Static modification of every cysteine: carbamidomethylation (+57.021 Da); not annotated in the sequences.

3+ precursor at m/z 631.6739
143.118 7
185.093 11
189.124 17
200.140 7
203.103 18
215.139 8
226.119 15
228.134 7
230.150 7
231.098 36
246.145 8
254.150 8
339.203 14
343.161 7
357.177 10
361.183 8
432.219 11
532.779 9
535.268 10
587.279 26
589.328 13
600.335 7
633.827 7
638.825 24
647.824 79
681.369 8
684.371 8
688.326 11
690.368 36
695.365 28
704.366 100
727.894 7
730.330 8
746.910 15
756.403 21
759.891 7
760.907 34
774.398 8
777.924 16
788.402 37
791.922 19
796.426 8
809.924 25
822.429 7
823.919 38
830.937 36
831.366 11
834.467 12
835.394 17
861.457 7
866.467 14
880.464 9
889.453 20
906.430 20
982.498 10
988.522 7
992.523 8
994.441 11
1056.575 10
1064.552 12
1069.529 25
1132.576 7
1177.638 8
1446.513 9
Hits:
#1 TELGKASSAHSPQLIASVP (confidence 99%)
Theoretical neutral mass: 1892.0003 Da
Matched intensity: 45%
Cleavages seen: 11 of 18
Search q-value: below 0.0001
Measured neutral mass: 1892.000 Da
Order not shown by the fragments: T1-E2, L3-G4, K5-A6, A9-H10, P12-Q13, V18-P19
Identified fragments: y2 215.139 | y15(2+) 746.910 | b2 231.098 | b6 600.335 | b8 774.398 | b10 982.498 | b11 1069.529 | b11(2+) 535.268 | b13(2+) 647.824 | b14(2+) 704.366 | b15(2+) 760.907 | b16(2+) 796.426 | b14-H2O(2+) 695.365 | b17-H2O(2+) 830.937 | b18-H2O(2+) 880.464 | a2 203.103 | SP internal 185.093 | KA internal 200.140 | PQ internal 226.119 | PQL internal 339.203

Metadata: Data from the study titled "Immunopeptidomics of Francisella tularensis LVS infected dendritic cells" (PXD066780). Proteolytic digestion was not part of the sample preparation. MS instrument: Q Exactive.